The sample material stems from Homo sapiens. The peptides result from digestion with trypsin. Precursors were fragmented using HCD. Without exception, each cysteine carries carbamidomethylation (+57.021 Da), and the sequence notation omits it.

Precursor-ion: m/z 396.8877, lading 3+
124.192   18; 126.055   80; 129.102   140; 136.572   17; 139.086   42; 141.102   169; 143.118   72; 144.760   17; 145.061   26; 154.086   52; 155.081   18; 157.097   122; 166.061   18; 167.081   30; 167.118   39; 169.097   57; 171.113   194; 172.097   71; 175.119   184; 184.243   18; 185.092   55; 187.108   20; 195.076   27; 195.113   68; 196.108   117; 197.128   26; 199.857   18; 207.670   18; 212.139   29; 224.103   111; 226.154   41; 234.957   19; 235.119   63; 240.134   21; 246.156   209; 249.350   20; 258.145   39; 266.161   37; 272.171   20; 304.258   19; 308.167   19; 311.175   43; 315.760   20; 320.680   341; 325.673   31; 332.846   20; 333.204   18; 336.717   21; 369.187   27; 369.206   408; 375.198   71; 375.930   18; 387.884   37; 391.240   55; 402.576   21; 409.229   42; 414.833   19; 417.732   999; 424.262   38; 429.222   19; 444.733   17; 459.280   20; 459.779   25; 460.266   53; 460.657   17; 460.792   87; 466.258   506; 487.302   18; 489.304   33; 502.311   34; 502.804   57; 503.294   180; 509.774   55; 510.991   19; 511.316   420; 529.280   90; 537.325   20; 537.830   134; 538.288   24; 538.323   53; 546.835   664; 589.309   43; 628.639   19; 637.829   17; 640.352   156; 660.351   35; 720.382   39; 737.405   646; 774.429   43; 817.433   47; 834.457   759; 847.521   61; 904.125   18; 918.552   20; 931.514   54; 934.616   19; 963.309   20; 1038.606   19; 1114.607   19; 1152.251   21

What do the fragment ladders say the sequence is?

Precursor neutral mass is 1187.641 Da (m/z 396.8877, charge state 3+).

Here is the y series, read from the C-terminus and starting from water plus a proton (19.018):
y1 175.119: +156.101 = R
y2 246.156: +71.037 = A
y3 375.198: +129.042 = E
y4 503.294: +128.096 = K
y5 640.352: +137.058 = H
y6 737.405: +97.053 = P
y7 834.457: +97.052 = P
y8 931.514: +97.057 = P
MH+ exceeds the last y ion by 257.13, corresponding to maybe A + W, or E + K, or R + T; order not shown

The b-ion series, read from the N-terminus, with a start of 1.007 (one proton):
b2 171.113: +170.106 = maybe A + V, or G + L/I; order not shown
b3 258.145: +87.032 = S

That gives {170.106}SPPPHKEAR; these steps do not settle the rest.

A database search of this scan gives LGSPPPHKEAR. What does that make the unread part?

The gap of 170.106 is LG, calculated 170.106.
Total: 1187.641 Da calculated, 1187.641 Da from the precursor.

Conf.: 99%
Matched peaks: 417.73 y7++ | 834.46 y7 | 737.41 y6 | 466.26 y8++ | 369.21 y6++ | 320.68 y5++ | 246.16 y2 | 171.11 b2 | 175.12 y1 | 503.29 y4 | 640.35 y5 | 157.10 internal SP-CO | 529.28 y10-H2O++ | 143.12 a2 | 375.20 y3 | 195.11 internal PP | 235.12 internal PH | 509.77 y9++ | 185.09 internal SP | 931.51 y8 | 460.27 internal PPHK | 817.43 y7-NH3 | 311.18 y8+++ | 589.31 internal PPHKE | 167.12 internal PP-CO | 720.38 y6-NH3 | 258.15 b3 | 266.16 internal HK | 167.08 internal SP-H2O | 145.06 internal GS | 538.29 y10++ | 240.13 b3-H2O | 429.22 internal PPPH